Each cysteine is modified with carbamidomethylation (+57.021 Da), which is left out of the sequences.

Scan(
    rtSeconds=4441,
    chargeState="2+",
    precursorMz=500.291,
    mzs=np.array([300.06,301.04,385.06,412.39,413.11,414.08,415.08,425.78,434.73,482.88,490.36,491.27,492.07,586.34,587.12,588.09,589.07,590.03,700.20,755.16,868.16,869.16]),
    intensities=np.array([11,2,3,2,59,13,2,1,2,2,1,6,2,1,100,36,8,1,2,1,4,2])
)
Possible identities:
- DALIPSGTII, probability 75%
- DALIPTGTVI, probability 25%
More than one peptide fits the precursor and some of the fragments.
Peak annotations (first sequence): 587.12 = y6, 413.11 = b4, 588.09 = y6 iso1, 414.08 = b4 iso1, 300.06 = b3, 491.27 = prec-H2O^2+, 868.16 = b9, 869.16 = b9 iso1, 755.16 = b8

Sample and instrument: The peptides come from proteins digested with trypsin. The experiment used CID for fragmentation. The fragment scans are low resolution (about ±0.5 m/z).